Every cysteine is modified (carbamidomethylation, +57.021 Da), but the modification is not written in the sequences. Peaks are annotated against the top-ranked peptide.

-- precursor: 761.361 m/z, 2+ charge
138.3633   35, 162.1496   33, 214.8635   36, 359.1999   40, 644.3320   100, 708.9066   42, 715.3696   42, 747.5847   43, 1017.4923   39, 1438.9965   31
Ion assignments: y3 +PSR 359.1999; y6 +PST 644.3320; y7 +A 715.3696; y10 +SSQ 1017.4923
Putative IDs:
#1 ATSSGTSSQAPSTPSR	90%
Mods: none | Elemental formula: C59H100N20O27 | Monoisotopic mass: 1520.7067 Da | Share of listed intensity explained: 50% | Bonds covered: 4 of 15 | Species: Aspergillus brasiliensis | Measured neutral mass: 1520.707 Da | Residues the ladder does not order: A1-T6, S7-Q9, P11-T13, P14-R16

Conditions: Sample source (organism): Aspergillus brasiliensis CBS 101740. Sample conditions: strain: CBS 101740; material: conidia; treatment: pulsed light; dose: 1.24 J/cm2. Enzymatic digestion was performed using trypsin. Instrument of acquisition: Q Exactive HF.